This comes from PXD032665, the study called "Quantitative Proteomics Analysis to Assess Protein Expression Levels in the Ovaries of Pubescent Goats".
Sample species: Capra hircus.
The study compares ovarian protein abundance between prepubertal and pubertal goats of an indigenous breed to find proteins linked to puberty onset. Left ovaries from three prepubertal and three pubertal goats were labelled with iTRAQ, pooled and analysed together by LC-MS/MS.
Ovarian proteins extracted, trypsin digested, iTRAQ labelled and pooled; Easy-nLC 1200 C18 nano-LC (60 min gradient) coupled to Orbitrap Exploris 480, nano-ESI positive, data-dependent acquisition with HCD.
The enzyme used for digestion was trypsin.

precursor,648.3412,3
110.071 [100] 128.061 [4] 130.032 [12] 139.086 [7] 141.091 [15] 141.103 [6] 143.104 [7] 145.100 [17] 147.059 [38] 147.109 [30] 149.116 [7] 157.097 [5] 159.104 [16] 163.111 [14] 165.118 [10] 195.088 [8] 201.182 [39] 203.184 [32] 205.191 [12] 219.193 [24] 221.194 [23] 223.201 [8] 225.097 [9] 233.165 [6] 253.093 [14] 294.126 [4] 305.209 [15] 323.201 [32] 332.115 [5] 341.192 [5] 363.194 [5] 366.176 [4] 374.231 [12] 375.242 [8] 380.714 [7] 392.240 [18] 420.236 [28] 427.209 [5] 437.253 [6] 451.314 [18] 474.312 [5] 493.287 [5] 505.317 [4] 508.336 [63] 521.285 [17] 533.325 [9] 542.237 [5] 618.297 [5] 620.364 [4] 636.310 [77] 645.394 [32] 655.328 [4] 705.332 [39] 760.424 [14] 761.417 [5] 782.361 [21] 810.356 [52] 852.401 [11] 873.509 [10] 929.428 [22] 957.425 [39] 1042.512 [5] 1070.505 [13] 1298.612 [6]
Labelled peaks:
y1: 451.314
y2: 508.336
y3: 645.394
y3++: 323.201
y4: 760.424
y4++: 380.714
y5: 873.509
y5++: 437.253
b1: 392.240
b2: 521.285
b3: 636.310
b4: 810.356
b5: 957.425
b6: 1070.505
b8: 1298.612
b3-H2O: 618.297
a2: 493.287
a4: 782.361
a5: 929.428
a6: 1042.512
internal-HG: 195.088
internal-DH-CO: 225.097
internal-DH: 253.093
internal-LDH: 366.176
Imm-H: 110.071
whole tag: 305.209
Top hit: [iTRAQ8plex]-SEDC[Propionamide]FILDHGK[iTRAQ8plex]
Probability correct: 90%
PTMs: an iTRAQ 8-plex tag on the N-terminus, propionamide on C4 and an iTRAQ 8-plex tag on K11
Formula: C71[13C]14H135N21[15N]2O26S
Theoretical neutral mass: 1942.0080 Da
Share of listed intensity explained: 56%
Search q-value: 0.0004
Neutral mass: 1942.002 Da
Residues the ladder does not order: none